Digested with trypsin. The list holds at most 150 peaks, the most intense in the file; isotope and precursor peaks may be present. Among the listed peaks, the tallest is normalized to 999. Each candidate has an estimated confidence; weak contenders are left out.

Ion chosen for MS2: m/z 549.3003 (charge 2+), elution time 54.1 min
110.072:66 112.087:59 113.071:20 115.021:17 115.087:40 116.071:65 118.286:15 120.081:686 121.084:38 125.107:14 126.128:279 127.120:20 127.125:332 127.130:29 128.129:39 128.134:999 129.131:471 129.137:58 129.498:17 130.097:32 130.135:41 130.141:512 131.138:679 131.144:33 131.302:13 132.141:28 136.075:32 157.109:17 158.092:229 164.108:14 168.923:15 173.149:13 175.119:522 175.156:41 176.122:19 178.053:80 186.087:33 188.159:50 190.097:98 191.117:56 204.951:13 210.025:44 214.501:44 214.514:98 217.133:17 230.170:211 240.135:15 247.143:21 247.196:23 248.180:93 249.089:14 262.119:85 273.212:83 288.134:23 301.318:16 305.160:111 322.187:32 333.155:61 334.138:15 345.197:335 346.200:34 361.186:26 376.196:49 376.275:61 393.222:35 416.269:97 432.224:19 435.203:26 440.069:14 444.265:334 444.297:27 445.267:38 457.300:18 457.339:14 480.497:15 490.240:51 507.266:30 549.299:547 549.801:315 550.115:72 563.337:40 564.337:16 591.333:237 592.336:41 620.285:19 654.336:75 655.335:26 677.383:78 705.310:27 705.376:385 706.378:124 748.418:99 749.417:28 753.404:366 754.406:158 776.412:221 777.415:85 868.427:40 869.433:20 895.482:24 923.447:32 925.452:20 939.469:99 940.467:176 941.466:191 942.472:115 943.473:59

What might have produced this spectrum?
[TMT6plex]-DVFNAFR
Posterior probability: 99%

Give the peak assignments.
128.134 -> reporter ion; 120.081 -> F immonium; 131.138 -> reporter ion; 549.299 -> parent++; 175.119 -> y1; 130.141 -> reporter ion; 129.131 -> reporter ion; 705.376 -> b4; 753.404 -> y6; 345.197 -> b1; 444.265 -> b2; 127.125 -> reporter ion; 549.801 -> parent++ 13C; 126.128 -> reporter ion; 591.333 -> b3; 158.092 -> y1-NH3; 776.412 -> b5; 230.170 -> cleaved tag; 754.406 -> y6 13C; 706.378 -> b4 13C; 305.160 -> y2-NH3; 748.418 -> a5; 416.269 -> a2; 262.119 -> int(FN); 777.415 -> b5 13C; 677.383 -> a4; 654.336 -> y5; 333.155 -> int(FNA); 112.087 -> R-NH3 immonium; 129.137 -> reporter ion; 490.240 -> y4-NH3; 376.196 -> y3-NH3; 130.135 -> reporter ion; 592.336 -> b3 13C; 563.337 -> a3; 128.129 -> reporter ion; 445.267 -> b2 13C; 121.084 -> F immonium 13C; 393.222 -> y3; 346.200 -> b1 13C; 186.087 -> int(NA); 131.144 -> reporter ion; 322.187 -> y2; 507.266 -> y4; 127.130 -> reporter ion; 132.141 -> reporter ion 13C; 749.417 -> a5 13C; 655.335 -> y5 13C; 361.186 -> int(VFN); 247.143 -> int(VF); 127.120 -> reporter ion; 176.122 -> y1 13C; 432.224 -> int(VFNA); 157.109 -> y1-H2O; 564.337 -> a3 13C

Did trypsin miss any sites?
Missed sites: 0.

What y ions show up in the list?
y1, y2, y3, y4, y5 and y6.